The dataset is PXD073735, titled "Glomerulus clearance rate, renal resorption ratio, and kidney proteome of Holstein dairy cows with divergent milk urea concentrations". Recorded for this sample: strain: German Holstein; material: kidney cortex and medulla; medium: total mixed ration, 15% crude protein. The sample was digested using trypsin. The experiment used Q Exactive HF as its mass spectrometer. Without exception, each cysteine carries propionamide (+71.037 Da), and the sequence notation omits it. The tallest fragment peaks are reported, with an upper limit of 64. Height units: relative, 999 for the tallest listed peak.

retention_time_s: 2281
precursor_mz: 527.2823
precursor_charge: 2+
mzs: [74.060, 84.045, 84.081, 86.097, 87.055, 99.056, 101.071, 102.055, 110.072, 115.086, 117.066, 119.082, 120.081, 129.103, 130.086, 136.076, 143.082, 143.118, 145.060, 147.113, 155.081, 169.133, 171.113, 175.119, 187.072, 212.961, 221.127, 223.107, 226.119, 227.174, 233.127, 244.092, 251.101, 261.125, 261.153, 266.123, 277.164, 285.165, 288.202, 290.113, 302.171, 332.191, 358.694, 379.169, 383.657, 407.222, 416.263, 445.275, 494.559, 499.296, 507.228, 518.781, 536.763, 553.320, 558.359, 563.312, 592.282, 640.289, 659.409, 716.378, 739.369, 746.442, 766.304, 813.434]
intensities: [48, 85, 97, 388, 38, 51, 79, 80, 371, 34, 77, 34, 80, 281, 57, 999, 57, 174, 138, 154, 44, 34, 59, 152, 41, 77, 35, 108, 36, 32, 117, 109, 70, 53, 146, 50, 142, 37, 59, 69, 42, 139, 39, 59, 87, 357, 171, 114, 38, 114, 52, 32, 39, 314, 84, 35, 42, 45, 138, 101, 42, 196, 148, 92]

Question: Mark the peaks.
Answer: 147.113 y(1) +K, 261.153 y(2) +N, 332.191 y(3) +A, 445.275 y(4) +L, 558.359 y(5) +L, 659.409 y(6) +T, 746.442 y(7) +S, 145.060 b(2) +GS, 129.103 y(1)-H2O, 130.086 y(1)-NH3, 290.113 b(3)-H2O, 117.066 a(2), 302.171 internal STL, 74.060 immonium T, 84.081 immonium K-NH3, 86.097 immonium L/I, 87.055 immonium N, 136.076 immonium Y

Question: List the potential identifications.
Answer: GSYSTLLANK 0.99

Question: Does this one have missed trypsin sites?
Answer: There are none.